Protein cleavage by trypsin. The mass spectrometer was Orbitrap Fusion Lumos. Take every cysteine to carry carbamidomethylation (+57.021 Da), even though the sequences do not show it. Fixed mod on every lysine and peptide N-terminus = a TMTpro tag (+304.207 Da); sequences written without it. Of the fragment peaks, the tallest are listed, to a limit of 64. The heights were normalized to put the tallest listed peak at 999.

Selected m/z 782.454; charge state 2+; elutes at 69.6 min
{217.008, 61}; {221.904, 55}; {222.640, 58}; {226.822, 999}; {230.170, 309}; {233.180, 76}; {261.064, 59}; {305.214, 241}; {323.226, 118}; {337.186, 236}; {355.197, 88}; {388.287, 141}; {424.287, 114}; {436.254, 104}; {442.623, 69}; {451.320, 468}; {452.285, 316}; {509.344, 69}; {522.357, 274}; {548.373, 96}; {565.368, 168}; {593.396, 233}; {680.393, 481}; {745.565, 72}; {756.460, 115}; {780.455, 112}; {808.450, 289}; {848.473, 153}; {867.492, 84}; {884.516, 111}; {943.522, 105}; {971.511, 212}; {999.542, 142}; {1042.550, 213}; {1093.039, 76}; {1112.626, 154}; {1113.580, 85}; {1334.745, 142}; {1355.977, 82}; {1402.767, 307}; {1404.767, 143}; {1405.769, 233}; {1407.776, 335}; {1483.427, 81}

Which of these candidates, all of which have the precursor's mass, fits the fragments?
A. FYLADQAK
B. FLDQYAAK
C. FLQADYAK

The answer is FLDQYAAK, option B. Matching b and y ions: 6 for A, 14 for B and 9 for C.

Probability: 99%
Labelled peaks:
305.214: cleaved tag
424.287: a1
451.320: y1
452.285: b1
522.357: y2
565.368: b2
593.396: y3
680.393: b3
756.460: y4
780.455: a4
808.450: b4
867.492: y5-NH3
884.516: y5
943.522: a5
971.511: b5
999.542: y6
1042.550: b6
1112.626: y7
1113.580: b7